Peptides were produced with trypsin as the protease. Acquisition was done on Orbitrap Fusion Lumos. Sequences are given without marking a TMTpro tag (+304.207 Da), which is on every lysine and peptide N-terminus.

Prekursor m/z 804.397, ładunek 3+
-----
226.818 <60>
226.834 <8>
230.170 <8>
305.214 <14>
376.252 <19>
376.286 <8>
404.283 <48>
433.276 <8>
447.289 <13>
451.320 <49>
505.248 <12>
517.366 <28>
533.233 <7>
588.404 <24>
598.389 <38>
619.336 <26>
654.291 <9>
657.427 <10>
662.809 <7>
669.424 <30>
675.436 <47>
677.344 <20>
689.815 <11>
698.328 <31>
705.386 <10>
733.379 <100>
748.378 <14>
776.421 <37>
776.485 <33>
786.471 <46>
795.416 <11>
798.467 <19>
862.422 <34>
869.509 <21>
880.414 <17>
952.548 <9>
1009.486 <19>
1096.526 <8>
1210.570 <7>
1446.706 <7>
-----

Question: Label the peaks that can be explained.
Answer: 451.320 y1+; 598.389 y2+; 669.424 y3+; 798.467 y4+; 869.509 y5+; 433.276 b1+; 677.344 b3+; 748.378 b4+; 862.422 b5+; 1009.486 b6+; 1096.526 b7+; 1210.570 b8+; 952.548 y6-CH4SO+; 305.214 whole tag

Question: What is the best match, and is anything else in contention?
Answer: QEDANFSNNAM[Oxidation]AEAFK
Conf.: secure

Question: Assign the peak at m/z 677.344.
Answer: The peak at m/z 677.344 is b3+: the first 3 residues (QED), charge 1+.

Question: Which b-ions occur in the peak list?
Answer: b1, b3, b4, b5, b6, b7 and b8.